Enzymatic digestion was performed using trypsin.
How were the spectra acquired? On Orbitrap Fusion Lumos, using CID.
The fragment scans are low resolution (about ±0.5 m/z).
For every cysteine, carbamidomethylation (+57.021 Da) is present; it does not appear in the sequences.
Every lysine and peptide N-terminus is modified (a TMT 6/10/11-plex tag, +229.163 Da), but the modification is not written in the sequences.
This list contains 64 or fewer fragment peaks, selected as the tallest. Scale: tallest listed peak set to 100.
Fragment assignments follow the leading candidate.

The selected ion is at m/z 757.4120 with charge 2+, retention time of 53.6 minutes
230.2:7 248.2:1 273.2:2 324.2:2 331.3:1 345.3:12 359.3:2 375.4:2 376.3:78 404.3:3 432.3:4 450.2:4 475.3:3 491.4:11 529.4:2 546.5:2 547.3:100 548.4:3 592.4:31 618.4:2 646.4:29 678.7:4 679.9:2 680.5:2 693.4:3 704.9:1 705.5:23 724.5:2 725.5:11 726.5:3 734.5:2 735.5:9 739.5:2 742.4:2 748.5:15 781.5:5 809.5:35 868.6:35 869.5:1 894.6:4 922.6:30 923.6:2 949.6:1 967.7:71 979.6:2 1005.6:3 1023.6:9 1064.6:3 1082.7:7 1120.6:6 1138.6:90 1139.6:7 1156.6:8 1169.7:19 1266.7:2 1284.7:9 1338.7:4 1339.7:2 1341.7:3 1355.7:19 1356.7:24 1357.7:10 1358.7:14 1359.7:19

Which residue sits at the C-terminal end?
K (lysine).

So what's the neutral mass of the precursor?
1512.809 Da. Working: subtract the proton mass 1.00728 from the m/z, then multiply by 2.

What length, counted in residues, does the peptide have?
9 residues long.

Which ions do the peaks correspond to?
y1 +K: 376.3
y2 +D: 491.4
y3 +T: 592.4
y4 +I: 705.5
y5 +Y: 868.6
y6 +V: 967.7
y7 +D: 1082.7
y8 +S: 1169.7
b1 +D: 345.3
b2 +S: 432.3
b3 +D: 547.3
b4 +V: 646.4
b5 +Y: 809.5
b6 +I: 922.6
b7 +T: 1023.6
b8 +D: 1138.6
y1-NH3: 359.3
y6-H2O: 949.6
y6-H2O^2+: 475.3
y7-H2O: 1064.6
b3-H2O: 529.4
b7-H2O: 1005.6
b8-H2O: 1120.6
a2: 404.3
a5: 781.5
a6: 894.6
precursor-H2O^2+: 748.5
b3 isotope: 548.4
y5 isotope: 869.5
b6 isotope: 923.6
b8 isotope: 1139.6

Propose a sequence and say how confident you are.
DSDVYITDK
How sure: 99%

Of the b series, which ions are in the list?
b1, b2, b3, b4, b5, b6, b7 and b8.